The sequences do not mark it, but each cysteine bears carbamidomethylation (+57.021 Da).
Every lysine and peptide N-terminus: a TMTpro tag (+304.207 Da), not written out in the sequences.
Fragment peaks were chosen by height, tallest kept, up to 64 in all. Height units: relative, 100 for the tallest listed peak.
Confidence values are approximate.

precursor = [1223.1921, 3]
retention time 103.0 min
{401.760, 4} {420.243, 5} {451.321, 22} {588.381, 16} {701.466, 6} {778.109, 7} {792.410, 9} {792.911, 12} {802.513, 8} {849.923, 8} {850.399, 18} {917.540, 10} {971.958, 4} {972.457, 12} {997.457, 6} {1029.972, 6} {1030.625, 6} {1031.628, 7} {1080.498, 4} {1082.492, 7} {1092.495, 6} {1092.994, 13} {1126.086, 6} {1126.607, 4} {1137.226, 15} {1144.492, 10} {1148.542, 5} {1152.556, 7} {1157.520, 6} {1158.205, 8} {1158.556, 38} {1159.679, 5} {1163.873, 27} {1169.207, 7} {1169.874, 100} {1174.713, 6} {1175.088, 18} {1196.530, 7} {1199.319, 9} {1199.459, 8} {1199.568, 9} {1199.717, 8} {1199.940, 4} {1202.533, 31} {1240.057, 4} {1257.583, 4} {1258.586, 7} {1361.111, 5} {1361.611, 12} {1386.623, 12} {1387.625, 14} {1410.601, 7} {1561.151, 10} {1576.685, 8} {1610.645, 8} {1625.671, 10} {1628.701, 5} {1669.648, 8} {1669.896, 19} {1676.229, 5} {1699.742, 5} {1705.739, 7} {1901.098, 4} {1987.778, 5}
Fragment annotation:
* 451.321 = y1
* 588.381 = y2
* 701.466 = y3
* 802.513 = y4
* 401.760 = y4^2
* 917.540 = y5
* 1030.625 = y6
* 792.410 = y10^2
* 849.923 = y11^2
* 971.958 = y13^2
* 420.243 = b1
* 997.457 = b6
* 1144.492 = b7
* 1257.583 = b8
* 1386.623 = b9
* 1610.645 = b11
* 1092.495 = y16-98^2
* 1080.498 = b7-64
* 792.911 = y10^2 isotope
* 1031.628 = y6 isotope
* 1092.994 = y16-98^2 isotope
* 1387.625 = b9 isotope
Putative IDs:
1) DNSNDFM[Oxidation]LEGS[Phospho]DEDDTCYELDTLHK (0.99)
PTMs: oxidation on M7 and phosphorylation on S11; Calculated mass: 3666.5512 Da; Explained intensity: 28%; Source protein: ABC transporter I family member 1, putative (PF3D7_0319700, O97278); Taxon: Plasmodium falciparum; Measured neutral mass: 3666.554 Da; Stretches of unproven order: N2-F6, G10-S11, E13-D14, T16-E19

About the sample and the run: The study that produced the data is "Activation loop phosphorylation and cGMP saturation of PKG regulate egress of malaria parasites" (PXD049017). The biological source of the sample is Plasmodium falciparum 3D7. Sample details: strain: 3D7; material: schizonts; treatment: compound 2 for 2 h then washout for 15 min; extract: phosphopeptides (SMOAC TiO2 and Fe-NTA), high pH reversed-phase fraction; tmt mix: PKG-GFP control, pkg T695A and pkg T695E lines (rapamycin treated), 3 biological x 2 technical replicates; fraction: 4. The digesting enzyme was trypsin. MS2 spectra: CID, acquired on Orbitrap Eclipse.